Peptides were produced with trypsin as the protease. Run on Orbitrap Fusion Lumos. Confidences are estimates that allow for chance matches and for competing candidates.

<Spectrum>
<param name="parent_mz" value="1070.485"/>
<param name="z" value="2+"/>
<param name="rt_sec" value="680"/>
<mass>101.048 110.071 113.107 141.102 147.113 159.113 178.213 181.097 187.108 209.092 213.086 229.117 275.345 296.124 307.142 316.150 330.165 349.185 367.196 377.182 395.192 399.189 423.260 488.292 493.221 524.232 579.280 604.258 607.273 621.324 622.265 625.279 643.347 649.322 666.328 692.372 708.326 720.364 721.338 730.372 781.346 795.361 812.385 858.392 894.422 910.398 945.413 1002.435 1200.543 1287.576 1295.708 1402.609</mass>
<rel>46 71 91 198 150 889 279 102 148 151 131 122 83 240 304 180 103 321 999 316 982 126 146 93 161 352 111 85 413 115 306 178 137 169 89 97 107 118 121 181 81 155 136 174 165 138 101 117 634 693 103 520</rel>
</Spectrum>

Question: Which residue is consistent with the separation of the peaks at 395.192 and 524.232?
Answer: The spacing comes out at 129.040. That corresponds to glutamate (E), residue mass 129.043.

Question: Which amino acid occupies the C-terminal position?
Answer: Lysine, written K.

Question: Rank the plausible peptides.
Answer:
- [Gln->pyro-Glu]-QPSVETLDSPTGSHVEWC[Carbamidomethyl]K (prob. 99%)

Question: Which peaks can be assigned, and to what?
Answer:
| m/z | ion |
|---|---|
| 147.11 | y_1 |
| 307.14 | y_2 |
| 493.22 | y_3 |
| 622.27 | y_4 |
| 721.34 | y_5 |
| 858.39 | y_6 |
| 945.41 | y_7 |
| 1002.44 | y_8 |
| 1200.54 | y_10 |
| 1287.58 | y_11 |
| 1402.61 | y_12 |
| 209.09 | b_2 |
| 296.12 | b_3 |
| 395.19 | b_4 |
| 524.23 | b_5 |
| 625.28 | b_6 |
| 604.26 | y_4-H2O |
| 377.18 | b_4-H2O |
| 607.27 | b_6-H2O |
| 720.36 | b_7-H2O |
| 181.10 | a_2 |
| 367.20 | a_4 |
| 159.11 | int. SV-CO |
| 187.11 | int. SV |
| 229.12 | int. VE |
| 316.15 | int. SVE |
| 330.17 | int. VET |
| 110.07 | Imm-H |